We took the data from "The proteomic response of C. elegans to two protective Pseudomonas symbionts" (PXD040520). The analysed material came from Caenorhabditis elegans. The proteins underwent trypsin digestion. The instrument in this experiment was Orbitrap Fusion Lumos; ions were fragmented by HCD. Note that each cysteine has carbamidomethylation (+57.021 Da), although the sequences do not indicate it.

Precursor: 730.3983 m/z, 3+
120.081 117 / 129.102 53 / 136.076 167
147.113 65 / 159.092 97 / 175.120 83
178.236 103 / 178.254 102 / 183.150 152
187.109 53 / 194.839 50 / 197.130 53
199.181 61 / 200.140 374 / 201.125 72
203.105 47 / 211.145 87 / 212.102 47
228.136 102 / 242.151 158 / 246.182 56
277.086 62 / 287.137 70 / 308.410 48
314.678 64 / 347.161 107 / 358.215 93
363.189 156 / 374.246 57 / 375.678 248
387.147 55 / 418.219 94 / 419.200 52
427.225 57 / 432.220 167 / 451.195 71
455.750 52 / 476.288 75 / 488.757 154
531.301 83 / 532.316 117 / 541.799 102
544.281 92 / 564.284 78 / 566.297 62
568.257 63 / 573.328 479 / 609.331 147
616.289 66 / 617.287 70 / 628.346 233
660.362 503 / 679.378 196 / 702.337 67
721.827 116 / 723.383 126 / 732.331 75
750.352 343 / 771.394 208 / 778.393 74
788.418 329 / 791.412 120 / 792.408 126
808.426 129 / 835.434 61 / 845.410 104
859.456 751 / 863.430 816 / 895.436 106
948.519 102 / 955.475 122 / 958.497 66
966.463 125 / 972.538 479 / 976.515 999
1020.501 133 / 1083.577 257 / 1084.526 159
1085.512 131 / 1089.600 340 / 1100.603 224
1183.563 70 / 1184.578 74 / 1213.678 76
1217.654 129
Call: PSEHIADLLIQLAQSPLSEK
Reliability: 99%
Runners-up: none in contention
Calculated mass: 2188.1739 Da | Cleavages seen: 13 of 19 | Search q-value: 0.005 | Specificity: one end was not made by the enzyme | Residues the ladder does not order: P1-H4, A6-D7, P16-L17, S18-E19
Explained peaks:
y1-H2O+ 129.102
y1+ 147.113
internal PL-CO 183.150
internal LS 201.125
internal PL 211.145
internal IQ 242.151
internal AQS 287.137
y3+ 363.189
b7++ 375.678
b8++ 432.220
b4+ 451.195
b9++ 488.757
y10-H2O++ 541.799
b5+ 564.284
y5+ 573.328
b11++ 609.331
y6+ 660.362
b7-H2O+ 732.331
b7+ 750.352
y7-NH3+ 771.394
y7+ 788.418
a8+ 835.434
b8-H2O+ 845.410
y8+ 859.456
b8+ 863.430
b18-H2O++ 948.519
b9-H2O+ 958.497
y9+ 972.538
b9+ 976.515
y10-NH3+ 1083.577
b10+ 1089.600
y10+ 1100.603
y11+ 1213.678
b11+ 1217.654